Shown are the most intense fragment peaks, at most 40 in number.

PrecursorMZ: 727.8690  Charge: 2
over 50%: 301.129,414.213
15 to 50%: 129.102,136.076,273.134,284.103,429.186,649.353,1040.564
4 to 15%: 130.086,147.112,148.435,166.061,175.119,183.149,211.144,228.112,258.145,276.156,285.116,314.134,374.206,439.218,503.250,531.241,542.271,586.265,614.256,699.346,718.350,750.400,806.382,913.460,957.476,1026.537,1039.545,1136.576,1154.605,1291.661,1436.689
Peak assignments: b2 301.129; y5 649.353; b3 429.186; a2 273.134; y1-H2O 129.102; imm. Y 136.076; y3 439.218; y8 1026.537; y1 147.112; int. PL 211.144; y6 750.400; y9 1154.605; y10 1291.661; y2-H2O 258.145; int. PLYE 503.250; y2 276.156; int. PL-CO 183.149; b4 542.271; b6 806.382; int. PLY 374.206; y1-NH3 130.086; y7 913.460
Top candidate: YHQLYTPLYEK, 0.99
PTMs: none
Formula: C70H99N15O19
Error: -0.5 ppm
Bonds covered: 9 of 10
Neutral mass: 1453.723 Da

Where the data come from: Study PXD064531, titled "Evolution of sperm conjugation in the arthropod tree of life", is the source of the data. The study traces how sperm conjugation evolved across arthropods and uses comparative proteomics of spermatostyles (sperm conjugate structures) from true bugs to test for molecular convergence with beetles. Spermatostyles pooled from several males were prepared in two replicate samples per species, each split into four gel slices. Sample details: organism: Cuerna striata; material: spermatostyles (pooled from several males); extract: SDS-PAGE gel slice, in-gel tryptic digest; fraction: gel slice 2. Digestion of the proteins employed trypsin. The instrument was Orbitrap Fusion Lumos.